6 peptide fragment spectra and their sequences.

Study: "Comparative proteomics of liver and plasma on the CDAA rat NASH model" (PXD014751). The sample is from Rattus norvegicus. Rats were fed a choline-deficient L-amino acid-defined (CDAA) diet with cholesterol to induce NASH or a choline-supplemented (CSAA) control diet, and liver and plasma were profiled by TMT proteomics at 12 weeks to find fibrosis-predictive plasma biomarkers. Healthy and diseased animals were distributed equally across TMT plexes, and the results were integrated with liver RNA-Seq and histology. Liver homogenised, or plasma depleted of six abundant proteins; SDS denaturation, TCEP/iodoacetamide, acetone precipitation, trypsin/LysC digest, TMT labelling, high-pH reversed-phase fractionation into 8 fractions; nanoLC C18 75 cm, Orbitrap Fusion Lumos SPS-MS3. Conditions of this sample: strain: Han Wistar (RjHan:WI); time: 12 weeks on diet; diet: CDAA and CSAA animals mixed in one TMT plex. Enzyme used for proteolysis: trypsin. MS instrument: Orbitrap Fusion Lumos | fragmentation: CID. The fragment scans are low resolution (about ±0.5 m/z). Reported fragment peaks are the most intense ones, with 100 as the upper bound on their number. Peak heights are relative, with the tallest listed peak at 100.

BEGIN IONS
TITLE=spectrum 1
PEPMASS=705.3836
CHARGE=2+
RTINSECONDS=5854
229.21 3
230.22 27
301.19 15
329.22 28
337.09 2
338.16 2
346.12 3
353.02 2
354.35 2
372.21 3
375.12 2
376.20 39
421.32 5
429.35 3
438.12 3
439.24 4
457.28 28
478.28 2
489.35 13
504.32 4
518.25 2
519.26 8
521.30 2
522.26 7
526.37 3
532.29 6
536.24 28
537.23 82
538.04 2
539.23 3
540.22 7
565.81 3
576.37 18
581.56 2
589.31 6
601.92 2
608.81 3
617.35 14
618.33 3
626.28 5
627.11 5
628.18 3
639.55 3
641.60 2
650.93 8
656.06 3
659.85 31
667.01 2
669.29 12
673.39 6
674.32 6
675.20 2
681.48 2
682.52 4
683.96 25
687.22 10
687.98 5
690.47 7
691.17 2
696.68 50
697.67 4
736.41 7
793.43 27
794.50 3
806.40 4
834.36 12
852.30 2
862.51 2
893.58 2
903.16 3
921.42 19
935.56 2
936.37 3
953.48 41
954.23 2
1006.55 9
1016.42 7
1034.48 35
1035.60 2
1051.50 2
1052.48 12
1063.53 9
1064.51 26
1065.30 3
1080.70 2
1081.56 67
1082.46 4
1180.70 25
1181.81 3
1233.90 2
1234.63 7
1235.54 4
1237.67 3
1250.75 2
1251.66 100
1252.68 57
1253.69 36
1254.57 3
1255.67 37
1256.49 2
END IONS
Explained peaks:
- y1 +K(tmt), 376.20
- y2 +L, 489.35
- y3 +S, 576.37
- y4 +C(cam), 736.41
- y5 +G, 793.43
- y6 +C(cam), 953.48
- y7 +Q, 1081.56
- b1 +(tmt)-V, 329.22
- b2 +Q, 457.28
- b3 +C(cam), 617.35
- b4 +G, 674.32
- b5 +C(cam), 834.36
- b6 +S, 921.42
- b7 +L, 1034.48
- y7-H2O, 1063.53
- y7-NH3, 1064.51
- b2-H2O, 439.24
- b7-H2O, 1016.42
- a1, 301.19
- a2, 429.35
- a3, 589.31
- a5, 806.40
- prec-H2O++, 696.68
- b3 13C, 618.33
- b4 13C, 675.20
- y5 13C, 794.50
- b7 13C, 1035.60
- y7 13C, 1082.46
Best hit: (tmt)-VQC(cam)GC(cam)SLK(tmt)
How sure: almost certain, 99%
Alternative assignments: -
Modified residues: a TMT 6/10/11-plex tag on the N-terminus, carbamidomethylation on C3, carbamidomethylation on C5 and a TMT 6/10/11-plex tag on K8 | Precursor error: -3.3 ppm

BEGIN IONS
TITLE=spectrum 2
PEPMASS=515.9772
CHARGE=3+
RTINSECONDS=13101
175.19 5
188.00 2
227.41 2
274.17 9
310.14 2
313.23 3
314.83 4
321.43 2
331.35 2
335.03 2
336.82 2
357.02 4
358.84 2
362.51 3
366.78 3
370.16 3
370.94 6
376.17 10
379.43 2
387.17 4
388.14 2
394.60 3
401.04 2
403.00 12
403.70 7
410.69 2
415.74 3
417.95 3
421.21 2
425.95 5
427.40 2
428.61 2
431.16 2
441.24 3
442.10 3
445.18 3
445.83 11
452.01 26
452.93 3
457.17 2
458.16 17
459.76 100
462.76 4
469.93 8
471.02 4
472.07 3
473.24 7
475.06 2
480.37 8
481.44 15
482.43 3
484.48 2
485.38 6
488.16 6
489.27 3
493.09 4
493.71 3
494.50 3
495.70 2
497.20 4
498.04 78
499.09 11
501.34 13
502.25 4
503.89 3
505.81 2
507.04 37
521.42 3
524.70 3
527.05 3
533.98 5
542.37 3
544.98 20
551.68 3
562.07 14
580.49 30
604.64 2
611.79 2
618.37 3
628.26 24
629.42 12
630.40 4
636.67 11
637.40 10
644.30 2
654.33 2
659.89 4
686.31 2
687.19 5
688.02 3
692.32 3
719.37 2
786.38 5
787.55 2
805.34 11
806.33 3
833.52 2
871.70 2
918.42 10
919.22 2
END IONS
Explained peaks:
- y2 +VR, 274.17
- y3 +L, 387.17
- y4 +A, 458.16
- y6 +IG, 628.26
- y9++ +M(ox)II, 501.34
- b5, 805.34
- b6 +I, 918.42
- b6++, 459.76
- b8++ +IG, 544.98
- b9++ +A, 580.49
- b10++ +L, 636.67
- y3-NH3, 370.16
- y5-H2O, 497.20
- b7-H2O++, 507.04
- y6 13C, 629.42
- b5 13C, 806.33
Best hit: (tmt)-ESVM(ox)IIIGALVR
How sure: almost certain, 99%
Alternative assignments: -
Modified residues: a TMT 6/10/11-plex tag on the N-terminus and oxidation on M4 | Precursor error: -4.2 ppm | Protein's organism: Rattus norvegicus

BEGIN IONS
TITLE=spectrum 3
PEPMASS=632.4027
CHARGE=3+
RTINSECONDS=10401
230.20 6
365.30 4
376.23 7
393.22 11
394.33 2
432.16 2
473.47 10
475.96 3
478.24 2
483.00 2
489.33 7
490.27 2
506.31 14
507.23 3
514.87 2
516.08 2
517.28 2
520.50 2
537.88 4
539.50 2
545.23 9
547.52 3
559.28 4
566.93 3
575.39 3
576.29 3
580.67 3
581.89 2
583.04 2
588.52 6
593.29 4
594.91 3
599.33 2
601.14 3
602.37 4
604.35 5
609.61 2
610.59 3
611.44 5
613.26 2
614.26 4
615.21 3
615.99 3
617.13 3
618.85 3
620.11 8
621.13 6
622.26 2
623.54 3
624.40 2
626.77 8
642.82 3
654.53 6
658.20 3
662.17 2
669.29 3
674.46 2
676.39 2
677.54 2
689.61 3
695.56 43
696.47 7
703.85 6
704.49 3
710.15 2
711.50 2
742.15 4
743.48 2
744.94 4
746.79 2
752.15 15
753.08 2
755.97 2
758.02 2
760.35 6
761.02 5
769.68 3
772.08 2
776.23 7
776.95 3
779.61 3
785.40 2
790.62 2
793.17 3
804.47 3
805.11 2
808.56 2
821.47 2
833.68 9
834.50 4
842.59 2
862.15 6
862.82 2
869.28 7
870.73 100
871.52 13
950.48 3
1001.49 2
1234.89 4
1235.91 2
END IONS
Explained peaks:
- y1 +K(tmt), 376.23
- y2 +L, 489.33
- y4++ +K(tmt)V, 473.47
- y5++ +E, 537.88
- y6++ +F, 611.44
- y8++ +PA, 695.56
- y9++ +L, 752.15
- b1 +(tmt)-Y, 393.22
- b2 +L, 506.31
- b5 +PAF, 821.47
- b6 +E, 950.48
- a3, 575.39
- b1 13C, 394.33
- y2 13C, 490.27
- b2 13C, 507.23
Best hit: (tmt)-YLPAFEK(tmt)VLK(tmt)
How sure: almost certain, 99%
Alternative assignments: -
Modified residues: a TMT 6/10/11-plex tag on the N-terminus, a TMT 6/10/11-plex tag on K7 and a TMT 6/10/11-plex tag on K10 | Precursor error: -2.0 ppm

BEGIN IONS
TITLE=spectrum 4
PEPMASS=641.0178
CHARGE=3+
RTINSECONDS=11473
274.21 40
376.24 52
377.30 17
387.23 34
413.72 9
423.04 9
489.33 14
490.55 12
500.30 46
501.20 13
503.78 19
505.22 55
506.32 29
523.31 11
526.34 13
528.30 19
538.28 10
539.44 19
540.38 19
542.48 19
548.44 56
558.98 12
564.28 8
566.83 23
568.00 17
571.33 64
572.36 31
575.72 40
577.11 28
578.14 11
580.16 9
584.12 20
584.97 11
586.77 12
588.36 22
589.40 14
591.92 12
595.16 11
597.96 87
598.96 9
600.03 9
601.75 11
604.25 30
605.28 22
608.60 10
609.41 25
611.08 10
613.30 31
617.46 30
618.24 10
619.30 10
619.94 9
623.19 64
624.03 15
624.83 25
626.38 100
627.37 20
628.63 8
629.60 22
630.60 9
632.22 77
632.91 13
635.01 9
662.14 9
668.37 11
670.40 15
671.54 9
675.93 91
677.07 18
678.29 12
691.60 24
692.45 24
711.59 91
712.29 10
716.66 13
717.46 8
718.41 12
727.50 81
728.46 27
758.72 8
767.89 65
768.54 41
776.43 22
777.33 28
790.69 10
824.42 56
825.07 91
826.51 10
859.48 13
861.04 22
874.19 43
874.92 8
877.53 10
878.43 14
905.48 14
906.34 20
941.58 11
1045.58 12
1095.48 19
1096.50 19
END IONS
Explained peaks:
- y2 +VR, 274.21
- y3 +L, 387.23
- y4 +I, 500.30
- y5 +A, 571.33
- y6 +V, 670.40
- y7 +G, 727.50
- y8 +V, 826.51
- y8++, 413.72
- y9 +D, 941.58
- b7, 1095.48
- b7++, 548.44
- b8++ +V, 597.96
- b9++ +G, 626.38
- b10++ +V, 675.93
- b11++ +A, 711.59
- b12++ +I, 767.89
- b13++ +L, 824.42
- b14++ +V, 874.19
- b9-H2O++, 617.46
- y4 13C, 501.20
- y5 13C, 572.36
- y6 13C, 671.54
- y7 13C, 728.46
Best hit: (tmt)-LYANC(cam)EDVGVAILVR
How sure: highly likely, 90%
Alternative assignments: -
Modified residues: a TMT 6/10/11-plex tag on the N-terminus and carbamidomethylation on C5 | Precursor error: -1.4 ppm | Protein's organism: Rattus norvegicus

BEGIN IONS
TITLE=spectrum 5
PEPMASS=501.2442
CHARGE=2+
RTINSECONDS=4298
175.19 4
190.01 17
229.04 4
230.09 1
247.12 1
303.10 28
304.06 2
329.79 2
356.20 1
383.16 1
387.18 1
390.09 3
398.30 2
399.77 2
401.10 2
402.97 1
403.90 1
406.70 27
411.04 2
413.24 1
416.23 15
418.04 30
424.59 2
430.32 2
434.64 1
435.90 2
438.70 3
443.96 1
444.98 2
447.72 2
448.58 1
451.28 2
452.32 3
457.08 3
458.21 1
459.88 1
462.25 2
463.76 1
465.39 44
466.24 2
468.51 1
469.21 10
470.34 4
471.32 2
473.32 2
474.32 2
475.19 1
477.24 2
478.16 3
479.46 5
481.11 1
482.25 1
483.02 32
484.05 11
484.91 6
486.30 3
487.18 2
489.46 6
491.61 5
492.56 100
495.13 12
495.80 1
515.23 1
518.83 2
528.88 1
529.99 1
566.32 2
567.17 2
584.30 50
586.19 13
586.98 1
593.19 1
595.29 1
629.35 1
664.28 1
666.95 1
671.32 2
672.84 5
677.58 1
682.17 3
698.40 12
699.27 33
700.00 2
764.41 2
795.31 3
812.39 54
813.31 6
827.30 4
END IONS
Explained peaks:
- y1 +R, 175.19
- y2 +Q, 303.10
- y3 +I, 416.23
- y5 +PA, 584.30
- y6 +N, 698.40
- y7 +N, 812.39
- y7++, 406.70
- b1 +(ac)-M(ox), 190.01
- b3 +NN, 418.04
- b5 +PA, 586.19
- b6 +I, 699.27
- b7 +Q, 827.30
- y4-H2O, 469.21
- y7-NH3, 795.31
- b3-NH3, 401.10
- b6-NH3, 682.17
- a3, 390.09
- a6, 671.32
- prec-H2O++, 492.56
- y4-H2O 13C, 470.34
- y7 13C, 813.31
Best hit: (ac)-M(ox)NNPAIQR
How sure: almost certain, 99%
Alternative assignments: -
Modified residues: acetylation on the N-terminus and oxidation on M1 | Precursor error: -2.2 ppm | Protein's organism: Rattus norvegicus

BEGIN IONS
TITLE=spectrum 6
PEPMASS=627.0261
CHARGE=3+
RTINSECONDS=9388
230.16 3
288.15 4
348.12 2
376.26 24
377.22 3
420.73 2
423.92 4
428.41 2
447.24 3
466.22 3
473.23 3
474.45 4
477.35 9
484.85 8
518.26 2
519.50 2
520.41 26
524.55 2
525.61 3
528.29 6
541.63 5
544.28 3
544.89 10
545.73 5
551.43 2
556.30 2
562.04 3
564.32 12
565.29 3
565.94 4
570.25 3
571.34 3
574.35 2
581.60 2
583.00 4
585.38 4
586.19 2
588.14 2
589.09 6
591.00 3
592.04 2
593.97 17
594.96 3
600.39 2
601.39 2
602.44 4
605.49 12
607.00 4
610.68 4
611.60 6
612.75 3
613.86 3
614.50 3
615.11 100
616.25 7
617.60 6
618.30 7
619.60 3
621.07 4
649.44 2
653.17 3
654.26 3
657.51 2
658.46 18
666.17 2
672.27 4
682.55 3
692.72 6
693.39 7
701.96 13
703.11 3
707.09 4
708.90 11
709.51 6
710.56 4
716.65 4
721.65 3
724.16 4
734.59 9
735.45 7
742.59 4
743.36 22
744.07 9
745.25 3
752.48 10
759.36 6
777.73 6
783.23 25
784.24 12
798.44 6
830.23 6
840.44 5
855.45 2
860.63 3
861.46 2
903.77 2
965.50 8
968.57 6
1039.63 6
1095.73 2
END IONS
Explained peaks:
- y1 +K(tmt), 376.26
- y2 +T, 477.35
- y3 +S, 564.32
- y4 +E, 693.39
- y5 +F, 840.44
- b6, 798.44
- b7 +G, 855.45
- b8 +L, 968.57
- b9 +A, 1039.63
- b9++, 520.41
- b10++ +F, 593.97
- b11++ +E, 658.46
- b12++ +S, 701.96
- b13++ +T, 752.48
- b13-H2O++, 743.36
- y1 13C, 377.22
- y3 13C, 565.29
Best hit: (tmt)-GGINQVGLAFESTK(tmt)
How sure: highly likely, 90%
Alternative assignments: -
Modified residues: a TMT 6/10/11-plex tag on the N-terminus and a TMT 6/10/11-plex tag on K14 | Precursor error: -2.8 ppm | Protein's organism: Rattus norvegicus